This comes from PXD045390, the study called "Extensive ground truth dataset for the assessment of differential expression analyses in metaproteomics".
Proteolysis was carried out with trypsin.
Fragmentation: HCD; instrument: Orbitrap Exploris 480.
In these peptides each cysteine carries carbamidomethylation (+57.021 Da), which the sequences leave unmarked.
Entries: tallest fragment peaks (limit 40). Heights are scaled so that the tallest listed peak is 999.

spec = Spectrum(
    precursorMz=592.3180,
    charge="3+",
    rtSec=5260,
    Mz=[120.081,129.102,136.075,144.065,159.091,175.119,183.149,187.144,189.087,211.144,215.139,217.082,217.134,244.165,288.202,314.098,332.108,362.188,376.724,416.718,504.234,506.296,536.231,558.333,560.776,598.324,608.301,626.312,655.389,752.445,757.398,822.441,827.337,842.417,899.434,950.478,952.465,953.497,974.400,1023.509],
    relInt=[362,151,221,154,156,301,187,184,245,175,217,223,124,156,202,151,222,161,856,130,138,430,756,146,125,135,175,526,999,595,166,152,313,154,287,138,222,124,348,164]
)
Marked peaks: y1 at 175.119 | y6 at 558.333 | y7 at 655.389 | y8 at 752.445 | y8^2+ at 376.724 | b7 at 626.312 | b9 at 822.441 | b11 at 1023.509 | b7-18 at 608.301
Proposed peptide: APDGTALPVSNPPAAALGR
Assignment confidence: 0.90
Modifications: none; Monoisotopic mass: 1773.9373 Da; Mass error: -2.9 ppm; Intensity explained: 37%; Backbone bonds with an ion: 6 of 18; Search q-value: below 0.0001; Protein: ATP-binding component of ABC transporter (pRL120226, Q1M4N3); Measured neutral mass: 1773.932 Da